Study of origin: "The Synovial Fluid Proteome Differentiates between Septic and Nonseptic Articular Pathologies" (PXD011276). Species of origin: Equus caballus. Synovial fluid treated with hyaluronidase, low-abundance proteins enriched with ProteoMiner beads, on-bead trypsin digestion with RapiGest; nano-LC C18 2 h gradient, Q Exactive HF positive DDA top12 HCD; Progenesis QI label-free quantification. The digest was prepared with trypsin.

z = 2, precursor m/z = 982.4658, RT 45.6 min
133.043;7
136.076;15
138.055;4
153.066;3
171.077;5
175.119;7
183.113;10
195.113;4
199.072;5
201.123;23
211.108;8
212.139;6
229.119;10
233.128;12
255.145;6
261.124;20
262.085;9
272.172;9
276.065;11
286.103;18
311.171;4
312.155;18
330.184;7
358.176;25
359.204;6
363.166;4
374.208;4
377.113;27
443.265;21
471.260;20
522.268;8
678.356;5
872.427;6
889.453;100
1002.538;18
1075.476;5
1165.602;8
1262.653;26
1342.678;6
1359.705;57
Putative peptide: EVTC[+57.0215]DPPYIPNGVYSPR
ID confidence: high, 99%
Modifications: carbamidomethylation on C4
Theoretical neutral mass: 1962.9146 Da
Bonds covered: 11 of 16
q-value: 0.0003
Protein: Complement factor H (CFH, F7E3H8)
Precursor neutral mass: 1962.917 Da
Residues whose order the peaks leave open: E1-V2, T3-D5, P10-N11, G12-V13
Ion assignments:
889.453,y8
1359.705,y12
377.113,internal TC[+57.0215]D
1262.653,y11
358.176,internal PPY
201.123,a2
471.260,internal PPYI
261.124,internal PY
312.155,b3-H2O
1002.538,y9
136.076,imm(Y)
233.128,internal PY-CO
276.065,internal C[+57.0215]D
229.119,b2
272.172,y2
262.085,internal TC[+57.0215]
1165.602,y10
211.108,b2-H2O
522.268,y4
133.043,imm(C(cam))
175.119,y1
359.204,y3
1342.678,y12-NH3
255.145,y2-NH3
872.427,y8-NH3
1075.476,b9
678.356,y6
195.113,internal PP
374.208,internal PYI